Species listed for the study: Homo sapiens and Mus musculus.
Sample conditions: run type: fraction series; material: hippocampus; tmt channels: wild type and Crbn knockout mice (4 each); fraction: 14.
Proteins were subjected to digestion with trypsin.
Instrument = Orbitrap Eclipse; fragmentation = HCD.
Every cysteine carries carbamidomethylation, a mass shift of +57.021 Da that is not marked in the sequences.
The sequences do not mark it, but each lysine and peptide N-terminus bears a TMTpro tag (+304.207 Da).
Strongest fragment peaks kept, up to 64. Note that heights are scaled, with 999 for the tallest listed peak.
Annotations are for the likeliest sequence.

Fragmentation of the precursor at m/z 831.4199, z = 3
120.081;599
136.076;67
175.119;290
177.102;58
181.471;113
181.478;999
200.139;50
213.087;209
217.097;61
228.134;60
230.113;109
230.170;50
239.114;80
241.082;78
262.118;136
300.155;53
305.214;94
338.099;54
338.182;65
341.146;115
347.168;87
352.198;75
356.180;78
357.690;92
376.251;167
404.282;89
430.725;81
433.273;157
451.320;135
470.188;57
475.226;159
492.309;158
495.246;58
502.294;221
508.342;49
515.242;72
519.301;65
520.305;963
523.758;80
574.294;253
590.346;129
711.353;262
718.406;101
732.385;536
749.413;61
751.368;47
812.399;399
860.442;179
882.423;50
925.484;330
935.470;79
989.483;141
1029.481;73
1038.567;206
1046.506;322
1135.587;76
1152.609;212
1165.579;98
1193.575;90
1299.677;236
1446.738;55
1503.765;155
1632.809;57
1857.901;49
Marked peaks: 120.081: imm F, 175.119: y1, 200.139: int. NL-CO, 213.087: int. PD, 228.134: int. NL, 239.114: int. TH, 262.118: int. FN, 305.214: whole tag, 338.182: int. THV, 341.146: int. PDQ, 347.168: y3, 352.198: int. LTH, 356.180: y6++, 376.251: b1, 433.273: b2, 470.188: int. PDQE, 475.226: y4, 492.309: a3, 502.294: b3-H2O, 520.305: b3, 574.294: y5, 711.353: y6, 732.385: b5, 812.399: y7, 860.442: b6, 925.484: y8, 989.483: b7, 1029.481: b8-NH3, 1038.567: y9, 1046.506: b8, 1135.587: y10-NH3, 1152.609: y10, 1165.579: a9, 1193.575: b9, 1299.677: y11, 1446.738: y12, 1503.765: y13, 1632.809: y14, 1857.901: y16-H2O
Possible peptides:
#1 AGSPDQEGFFNLLTHVQGDR (confidence 99%)
Formula: C103[13C]7H167N29[15N]2O35 | Monoisotopic mass: 2491.2416 Da | Backbone bonds with an ion: 17 of 19 | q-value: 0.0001 | Protein match: Purkinje cell protein 2 (Pcp2, P12660) | Residues: 2-21